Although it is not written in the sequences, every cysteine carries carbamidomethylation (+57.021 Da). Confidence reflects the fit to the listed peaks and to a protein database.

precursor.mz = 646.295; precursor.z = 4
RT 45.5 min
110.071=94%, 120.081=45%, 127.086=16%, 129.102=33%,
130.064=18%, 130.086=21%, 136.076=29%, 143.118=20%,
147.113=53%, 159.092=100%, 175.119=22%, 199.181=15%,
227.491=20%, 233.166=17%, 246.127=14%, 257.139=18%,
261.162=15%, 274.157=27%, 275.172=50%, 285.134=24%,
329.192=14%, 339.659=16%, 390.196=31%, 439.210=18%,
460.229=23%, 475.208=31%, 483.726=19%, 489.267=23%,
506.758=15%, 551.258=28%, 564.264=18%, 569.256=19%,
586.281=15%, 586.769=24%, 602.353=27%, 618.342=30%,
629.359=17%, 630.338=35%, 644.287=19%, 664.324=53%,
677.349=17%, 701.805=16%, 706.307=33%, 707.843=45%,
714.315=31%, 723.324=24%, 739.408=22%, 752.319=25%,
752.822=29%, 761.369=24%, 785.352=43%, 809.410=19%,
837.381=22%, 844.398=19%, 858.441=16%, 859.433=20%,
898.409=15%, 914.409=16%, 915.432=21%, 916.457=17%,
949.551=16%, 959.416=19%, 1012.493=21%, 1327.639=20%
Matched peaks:
mz,ion
147.113,y_1
275.172,y_3
390.196,y_4
489.267,y_5
602.353,y_6
739.408,y_7
1012.493,y_10
506.758,y_10++
586.769,y_11++
644.287,y_12++
701.805,y_13++
752.319,y_14++
837.381,y_16++
439.210,b_3
586.281,b_4
723.324,b_5
483.726,b_7++
129.102,y_1-H2O
130.086,y_1-NH3
569.256,b_4-NH3
285.134,b_4-NH3++
706.307,b_5-NH3
475.208,b_7-NH3++
127.086,a_1
274.157,a_2
110.071,immonium H
120.081,immonium F
159.092,immonium W
752.822,y_14++ M+1
Ranking:
1. [Delta:H(2)C(2)]-QFHFHWGITDDCGSEHLVDGAK	0.80
2. something else	0.20
Observed mass: 2581.151 Da

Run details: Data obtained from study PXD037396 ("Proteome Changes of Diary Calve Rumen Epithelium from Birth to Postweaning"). Sample species: Bos taurus. Conditions of this sample: strain: Holstein; material: rumen epithelium. Protease: trypsin. How were the spectra acquired? On Q Exactive HF, using HCD.